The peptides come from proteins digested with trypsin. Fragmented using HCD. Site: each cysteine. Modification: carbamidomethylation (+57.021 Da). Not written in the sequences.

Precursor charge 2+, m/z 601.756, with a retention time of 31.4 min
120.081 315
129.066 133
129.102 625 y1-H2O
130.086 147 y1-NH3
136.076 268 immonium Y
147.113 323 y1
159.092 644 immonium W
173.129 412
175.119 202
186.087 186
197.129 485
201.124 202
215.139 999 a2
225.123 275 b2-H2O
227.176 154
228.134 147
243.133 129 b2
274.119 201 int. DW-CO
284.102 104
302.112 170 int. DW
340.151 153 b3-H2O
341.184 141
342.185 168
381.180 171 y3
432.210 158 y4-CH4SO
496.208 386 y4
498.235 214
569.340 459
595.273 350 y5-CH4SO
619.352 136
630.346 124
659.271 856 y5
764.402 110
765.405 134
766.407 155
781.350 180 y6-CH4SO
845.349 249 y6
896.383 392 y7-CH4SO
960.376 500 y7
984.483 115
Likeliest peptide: EIDWYDM[+15.9949]SK
Confidence in the match: 99%
Mods: oxidation on M7
Monoisotopic mass: 1201.4961 Da
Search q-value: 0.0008
Measured neutral mass: 1201.497 Da
Order taken from the database: E1-I2, M7-S8